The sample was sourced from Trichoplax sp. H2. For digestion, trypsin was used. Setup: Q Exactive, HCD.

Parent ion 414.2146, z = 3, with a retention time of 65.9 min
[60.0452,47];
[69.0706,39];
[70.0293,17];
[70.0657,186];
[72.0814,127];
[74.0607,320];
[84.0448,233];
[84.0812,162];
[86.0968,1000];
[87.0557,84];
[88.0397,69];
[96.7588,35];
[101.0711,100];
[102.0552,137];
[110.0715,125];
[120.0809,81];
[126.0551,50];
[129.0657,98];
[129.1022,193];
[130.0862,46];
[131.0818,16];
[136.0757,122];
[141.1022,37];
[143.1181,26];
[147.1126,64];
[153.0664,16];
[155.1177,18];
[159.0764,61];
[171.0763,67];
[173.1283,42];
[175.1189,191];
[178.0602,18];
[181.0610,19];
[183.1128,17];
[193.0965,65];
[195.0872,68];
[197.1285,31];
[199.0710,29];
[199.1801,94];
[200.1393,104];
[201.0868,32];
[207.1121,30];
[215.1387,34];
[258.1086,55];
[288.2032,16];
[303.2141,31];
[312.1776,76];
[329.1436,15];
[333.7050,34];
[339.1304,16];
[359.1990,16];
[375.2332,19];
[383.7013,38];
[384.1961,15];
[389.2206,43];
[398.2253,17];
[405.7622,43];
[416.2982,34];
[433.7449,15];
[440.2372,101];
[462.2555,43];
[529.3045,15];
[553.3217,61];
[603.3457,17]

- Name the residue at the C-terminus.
  Arginine, written R.

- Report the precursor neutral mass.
  1239.622 Da [(m/z − 1.00728) × 3].

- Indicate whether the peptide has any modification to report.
  None to report.

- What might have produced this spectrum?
  ESTGAEILQHR, probability 0.99

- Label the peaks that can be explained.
  175.1189,y1
312.1776,y2
440.2372,y3
553.3217,y4
333.7050,y5++
398.2253,y6++
433.7449,y7++
462.2555,y8++
389.2206,y6-H2O++
199.0710,b2-H2O
102.0552,a1
258.1086,internal-GAE
60.0452,immonium S
74.0607,immonium T
84.0448,immonium E-H2O
86.0968,immonium L/I
101.0711,immonium Q
110.0715,immonium H

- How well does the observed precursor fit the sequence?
  m/z (calc) = 414.2142; error = +1.0 ppm.

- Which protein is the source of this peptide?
  Methyltransferase type 11 domain-containing protein (TRIADDRAFT_60934, B3S9J8, Trichoplax adhaerens), residues 269 to 279.

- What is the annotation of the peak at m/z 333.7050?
  Ion y5++ is the peak at m/z 333.7050: the last 5 residues (ILQHR), charge 2+.